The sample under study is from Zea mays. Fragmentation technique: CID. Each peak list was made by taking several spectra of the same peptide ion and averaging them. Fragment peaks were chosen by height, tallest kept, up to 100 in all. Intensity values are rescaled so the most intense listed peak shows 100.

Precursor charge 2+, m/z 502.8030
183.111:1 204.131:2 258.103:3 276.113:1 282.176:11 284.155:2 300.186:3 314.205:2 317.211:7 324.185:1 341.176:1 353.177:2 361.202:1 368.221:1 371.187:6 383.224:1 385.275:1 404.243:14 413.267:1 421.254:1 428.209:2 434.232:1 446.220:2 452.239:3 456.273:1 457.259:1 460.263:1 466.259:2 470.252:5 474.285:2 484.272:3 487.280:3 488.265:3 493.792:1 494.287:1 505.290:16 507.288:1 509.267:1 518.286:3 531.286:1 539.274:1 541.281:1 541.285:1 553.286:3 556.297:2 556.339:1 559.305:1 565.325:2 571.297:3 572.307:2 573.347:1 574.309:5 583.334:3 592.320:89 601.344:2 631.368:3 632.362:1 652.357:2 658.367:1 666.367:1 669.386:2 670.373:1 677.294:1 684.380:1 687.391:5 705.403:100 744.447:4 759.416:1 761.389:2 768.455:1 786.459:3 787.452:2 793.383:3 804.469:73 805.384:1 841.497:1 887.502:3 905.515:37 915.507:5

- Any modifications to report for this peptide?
  Modifications to report: none.

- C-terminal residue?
  Lysine, i.e. K.

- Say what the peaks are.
  204.131 y2, 317.211 y3, 404.243 y4, 505.290 y5, 592.320 y6, 705.403 y7, 804.469 y8, 905.515 y9, 300.186 b3, 413.267 b4, 601.344 b6, 487.280 y5-H2O, 488.265 y5-NH3, 574.309 y6-H2O, 687.391 y7-H2O, 786.459 y8-H2O, 887.502 y9-H2O, 183.111 b2-H2O, 282.176 b3-H2O, 583.334 b6-H2O, 385.275 a4, 573.347 a6, 493.792 parent-H2O 2+, 258.103 int. STS-H2O, 276.113 int. STS, 314.205 int. TVI, 494.287 parent-H2O 2+ isotope, 787.452 y8-H2O isotope

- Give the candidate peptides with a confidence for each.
  VTVISTSLGK (very strong)